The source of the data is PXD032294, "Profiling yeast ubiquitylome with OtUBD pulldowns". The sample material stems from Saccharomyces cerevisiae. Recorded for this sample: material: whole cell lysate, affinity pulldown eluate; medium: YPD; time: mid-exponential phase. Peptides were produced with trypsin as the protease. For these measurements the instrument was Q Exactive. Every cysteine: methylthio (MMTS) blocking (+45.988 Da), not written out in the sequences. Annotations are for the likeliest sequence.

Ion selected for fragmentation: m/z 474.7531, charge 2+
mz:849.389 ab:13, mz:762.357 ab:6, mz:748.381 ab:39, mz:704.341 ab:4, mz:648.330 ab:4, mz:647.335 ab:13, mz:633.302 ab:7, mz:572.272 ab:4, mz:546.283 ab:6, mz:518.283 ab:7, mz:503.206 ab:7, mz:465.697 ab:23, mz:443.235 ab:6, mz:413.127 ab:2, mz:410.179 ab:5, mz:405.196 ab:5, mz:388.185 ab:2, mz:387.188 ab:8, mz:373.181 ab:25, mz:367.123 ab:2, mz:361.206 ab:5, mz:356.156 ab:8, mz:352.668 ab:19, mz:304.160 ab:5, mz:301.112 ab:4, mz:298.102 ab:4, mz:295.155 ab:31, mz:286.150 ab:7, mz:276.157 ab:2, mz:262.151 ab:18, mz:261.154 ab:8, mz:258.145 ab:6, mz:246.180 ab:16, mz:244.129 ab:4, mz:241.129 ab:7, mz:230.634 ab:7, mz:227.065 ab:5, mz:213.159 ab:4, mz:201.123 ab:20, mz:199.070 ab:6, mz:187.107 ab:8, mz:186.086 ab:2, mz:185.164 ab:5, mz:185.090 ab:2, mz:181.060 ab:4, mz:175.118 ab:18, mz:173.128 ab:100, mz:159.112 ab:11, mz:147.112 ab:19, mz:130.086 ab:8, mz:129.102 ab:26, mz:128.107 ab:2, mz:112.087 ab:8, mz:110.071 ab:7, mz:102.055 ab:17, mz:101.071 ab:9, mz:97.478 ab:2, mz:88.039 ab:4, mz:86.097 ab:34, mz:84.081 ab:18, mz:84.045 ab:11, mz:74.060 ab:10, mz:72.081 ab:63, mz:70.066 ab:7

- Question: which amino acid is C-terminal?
  K = lysine.

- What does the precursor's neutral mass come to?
  In daltons, 947.492, from (m/z − 1.00728) × 2.

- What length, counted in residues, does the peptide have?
  It contains 9 residues.

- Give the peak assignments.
  72.081 = immonium V, 74.060 = a1, 84.081 = immonium K-NH3, 88.039 = immonium D, 129.102 = y1-H2O, 130.086 = y1-NH3, 147.112 = y1, 173.128 = a2, 201.123 = b2, 246.180 = y2, 301.112 = NAD internal, 361.206 = y3, 546.283 = y5, 647.335 = y6, 748.381 = y7

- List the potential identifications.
  TVTTNADVK
Reliability: secure, 99%

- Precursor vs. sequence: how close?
  The calculated value is m/z 474.7535, and the resulting error is -0.8 ppm.